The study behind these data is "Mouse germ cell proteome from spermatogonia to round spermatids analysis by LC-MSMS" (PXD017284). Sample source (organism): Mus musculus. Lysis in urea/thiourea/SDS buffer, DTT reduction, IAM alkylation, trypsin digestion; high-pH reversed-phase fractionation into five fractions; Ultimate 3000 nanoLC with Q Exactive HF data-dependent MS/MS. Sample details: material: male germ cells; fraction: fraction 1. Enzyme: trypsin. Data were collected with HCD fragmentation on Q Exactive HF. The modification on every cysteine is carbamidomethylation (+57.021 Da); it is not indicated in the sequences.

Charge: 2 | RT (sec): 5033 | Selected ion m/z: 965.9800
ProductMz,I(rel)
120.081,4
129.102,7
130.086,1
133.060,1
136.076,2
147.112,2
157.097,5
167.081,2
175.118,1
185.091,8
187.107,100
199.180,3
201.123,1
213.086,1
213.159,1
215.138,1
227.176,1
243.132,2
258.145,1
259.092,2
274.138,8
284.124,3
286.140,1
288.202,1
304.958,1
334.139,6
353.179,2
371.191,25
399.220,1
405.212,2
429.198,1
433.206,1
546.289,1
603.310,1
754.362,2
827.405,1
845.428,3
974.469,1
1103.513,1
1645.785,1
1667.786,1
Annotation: 187.107 y(2), 274.138 y(3), 371.191 y(4), 334.139 b(3), 433.206 b(4), 546.289 b(5), 603.310 b(6), 845.428 b(8), 974.469 b(9), 1103.513 b(10), 353.179 y(4)-H2O, 405.212 a(4), 157.097 internal PS-CO, 167.081 internal PS-H2O, 185.091 internal PS, 213.159 internal VL, 215.138 internal TL, 243.132 internal LE, 258.145 internal LGS, 259.092 internal EE, 286.140 internal ADV, 399.220 internal ADVL, 429.198 internal GLEE, 120.081 imm(F)
Suggested sequence: FADVLGLEEETLGSVPSPA
Posterior probability: 99%
Molecular formula: C86H135N19O31
Monoisotopic mass: 1929.9571 Da
Mass error: -6.1 ppm
Matched intensity: 85%
Bonds covered: 10 of 18
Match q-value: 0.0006
Peptide ends: one end was not made by the enzyme